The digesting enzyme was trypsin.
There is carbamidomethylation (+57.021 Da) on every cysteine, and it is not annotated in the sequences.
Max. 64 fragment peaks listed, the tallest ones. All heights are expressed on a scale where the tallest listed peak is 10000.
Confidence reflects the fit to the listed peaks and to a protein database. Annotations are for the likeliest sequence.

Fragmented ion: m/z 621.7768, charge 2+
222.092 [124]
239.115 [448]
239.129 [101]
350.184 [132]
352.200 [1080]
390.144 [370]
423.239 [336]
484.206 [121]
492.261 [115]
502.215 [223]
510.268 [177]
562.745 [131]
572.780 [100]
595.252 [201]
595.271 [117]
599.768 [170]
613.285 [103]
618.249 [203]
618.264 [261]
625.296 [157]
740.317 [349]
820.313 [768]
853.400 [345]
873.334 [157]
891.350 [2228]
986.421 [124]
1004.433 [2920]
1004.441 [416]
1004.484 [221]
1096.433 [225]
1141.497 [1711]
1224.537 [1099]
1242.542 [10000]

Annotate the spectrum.
1242.542 precursor
1004.433 y8
891.350 y7
1141.497 y9
352.200 b3
820.313 y6
239.115 b2
390.144 y2
740.317 b7
853.400 b8
423.239 b4
1096.433 b9
618.249 y4
510.268 b5
625.296 b6
873.334 y7-H2O
562.745 y9-NH3++
986.421 y8-H2O
492.261 b5-H2O
572.780 precursor-H3PO4++

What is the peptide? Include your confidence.
THLASDDLY[Phospho]K (prob. 0.99)